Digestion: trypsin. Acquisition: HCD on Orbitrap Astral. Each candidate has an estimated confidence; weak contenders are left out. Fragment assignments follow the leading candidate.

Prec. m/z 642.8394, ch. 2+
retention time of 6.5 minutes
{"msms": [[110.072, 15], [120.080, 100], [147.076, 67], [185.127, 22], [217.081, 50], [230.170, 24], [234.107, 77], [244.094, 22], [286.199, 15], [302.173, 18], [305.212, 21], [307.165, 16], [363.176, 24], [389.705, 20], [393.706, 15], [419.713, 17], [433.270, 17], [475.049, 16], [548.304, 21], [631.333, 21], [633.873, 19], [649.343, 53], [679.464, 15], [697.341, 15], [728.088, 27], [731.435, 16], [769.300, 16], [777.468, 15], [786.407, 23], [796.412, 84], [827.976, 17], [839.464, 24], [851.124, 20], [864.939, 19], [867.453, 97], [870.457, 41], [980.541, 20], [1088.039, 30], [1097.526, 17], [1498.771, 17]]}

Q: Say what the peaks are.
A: 147.076 [y1 +Q], 234.107 [y2 +S], 433.270 [b1 +(+304.21)-Q], 548.304 [b2 +D], 649.343 [b3 +T], 796.412 [b4 +F], 867.453 [b5 +A], 980.541 [b6 +L], 217.081 [y2-NH3], 631.333 [b3-H2O], 185.127 [AL internal], 120.080 [imm F], 305.212 [intact tag]

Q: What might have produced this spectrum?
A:
  (+304.21)-QDTFALASQ | confident, 99%

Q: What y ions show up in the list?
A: y1 and y2.

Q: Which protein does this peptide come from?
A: 3-ketoacyl-CoA thiolase, peroxisomal (ACAA1, P09110), residues 199 to 207.

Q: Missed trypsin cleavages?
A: No.

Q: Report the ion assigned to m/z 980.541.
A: m/z 980.541 corresponds to b6, i.e. the first 6 residues (QDTFAL), charge 1+.